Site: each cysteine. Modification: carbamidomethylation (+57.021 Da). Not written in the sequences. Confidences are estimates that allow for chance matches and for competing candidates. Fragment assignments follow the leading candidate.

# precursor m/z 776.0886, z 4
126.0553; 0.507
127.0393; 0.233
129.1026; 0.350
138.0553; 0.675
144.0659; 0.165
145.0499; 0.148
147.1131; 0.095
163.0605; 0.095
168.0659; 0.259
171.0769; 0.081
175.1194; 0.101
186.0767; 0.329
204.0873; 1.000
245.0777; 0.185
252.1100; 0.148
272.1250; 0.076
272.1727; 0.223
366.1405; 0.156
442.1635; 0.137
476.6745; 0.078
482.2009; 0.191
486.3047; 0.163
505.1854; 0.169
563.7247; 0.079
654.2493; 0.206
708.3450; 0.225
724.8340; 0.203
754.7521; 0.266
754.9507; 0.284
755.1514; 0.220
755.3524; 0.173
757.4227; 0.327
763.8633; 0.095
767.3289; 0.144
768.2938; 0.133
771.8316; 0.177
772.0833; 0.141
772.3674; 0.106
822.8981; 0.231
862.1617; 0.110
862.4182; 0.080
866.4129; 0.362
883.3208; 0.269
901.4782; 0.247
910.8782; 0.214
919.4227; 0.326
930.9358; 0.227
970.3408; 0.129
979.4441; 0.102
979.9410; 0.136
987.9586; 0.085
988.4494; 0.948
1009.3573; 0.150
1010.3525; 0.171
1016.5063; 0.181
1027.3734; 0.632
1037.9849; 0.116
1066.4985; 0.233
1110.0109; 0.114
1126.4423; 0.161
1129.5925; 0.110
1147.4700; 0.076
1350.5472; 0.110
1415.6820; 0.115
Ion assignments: 147.1131 y1 +K; 486.3047 y4 +PNK; 757.4227 y7 +PSS; 901.4782 y9 +GS; 1016.5063 y10 +N[+0.9840]; 1129.5925 y11 +L; 1415.6820 y14 +GND; 708.3450 y14²⁺; 772.3674 y15²⁺ +Q; 822.8981 y16²⁺ +T; 866.4129 y17²⁺ +S; 930.9358 y18²⁺ +E; 988.4494 y19²⁺ +D; 1037.9849 y20²⁺ +V; 1066.4985 y21²⁺ +G; 1110.0109 y22²⁺ +S; 252.1100 b2 +HN; 482.2009 b4 +TE; 654.2493 b6 +GD; 768.2938 b7 +N; 883.3208 b8 +D; 442.1635 b8²⁺; 1027.3734 b10 +SG; 1126.4423 b11 +V; 563.7247 b11²⁺; 129.1026 y1-H2O; 763.8633 y15-NH3²⁺; 979.4441 y19-H2O²⁺; 979.9410 y19-NH3²⁺; 476.6745 b9-H2O²⁺; 1009.3573 b10-H2O; 1010.3525 b10-NH3; 505.1854 b10-H2O²⁺; 771.8316 precursor-NH3⁴⁺; 245.0777 internal DE; 272.1250 internal GVD; 772.0833 precursor-NH3⁴⁺+i
Ranked matches:
1) HNTEGDNDSGVDESTQGNDLN[+0.9840]GSPSSPNKK: 99%
Modifications: deamidation on N21 | Elemental formula: C121H189N39O57 | Calculated mass: 3100.3090 Da | Error: +5.3 ppm | Share of listed intensity explained: 54% | Bond coverage: 19 of 29 | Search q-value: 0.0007 | Precursor neutral mass: 3100.325 Da | Residues the ladder does not order: H1-N2, T3-E4, G5-D6, G17-D19, G22-S23, P24-S26, P27-K29

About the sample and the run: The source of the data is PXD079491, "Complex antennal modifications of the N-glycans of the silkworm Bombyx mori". Sample origin: Bombyx mori. Sample conditions: extract: HILIC glycopeptide enrichment, trypsin in-solution digest. The peptides come from proteins digested with trypsin. Fragment spectra were generated by HCD and measured on Q Exactive HF.